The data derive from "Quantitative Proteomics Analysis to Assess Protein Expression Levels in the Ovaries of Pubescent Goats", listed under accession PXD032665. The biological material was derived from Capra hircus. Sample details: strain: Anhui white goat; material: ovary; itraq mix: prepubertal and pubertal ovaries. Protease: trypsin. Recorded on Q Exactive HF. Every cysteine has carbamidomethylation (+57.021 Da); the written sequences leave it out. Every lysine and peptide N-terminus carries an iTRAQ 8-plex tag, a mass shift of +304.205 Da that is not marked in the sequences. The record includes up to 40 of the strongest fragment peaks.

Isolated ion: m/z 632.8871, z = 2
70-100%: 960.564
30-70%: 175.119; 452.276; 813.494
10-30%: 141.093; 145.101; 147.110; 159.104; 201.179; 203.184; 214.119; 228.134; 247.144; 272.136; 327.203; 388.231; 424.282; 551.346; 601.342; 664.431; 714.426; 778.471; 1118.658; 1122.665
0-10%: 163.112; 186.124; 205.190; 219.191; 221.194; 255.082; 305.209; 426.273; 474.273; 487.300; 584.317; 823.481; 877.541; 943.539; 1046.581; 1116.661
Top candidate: FVINVVNR, 0.99
Elemental formula: C51[13C]7H97N16[15N]O14
Theoretical neutral mass: 1263.7606 Da
Share of listed intensity explained: 51%
Cleavages seen: 6 of 7
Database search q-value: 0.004
Protein: Collagen type VI alpha 2 chain (COL6A2, A0A8C2P5N3)
Precursor neutral mass: 1263.760 Da
Interpreted peaks: y1 (175.119), y3 (388.231), y4 (487.300), y5 (601.342), y6 (714.426), y7 (813.494), b1 (452.276), b2 (551.346), b3 (664.431), b4 (778.471), b5 (877.541), y2-NH3 (272.136), y5-NH3 (584.317), a1 (424.282), internal NV-CO (186.124), internal NV (214.119), internal IN (228.134), internal VIN (327.203), internal VINV (426.273)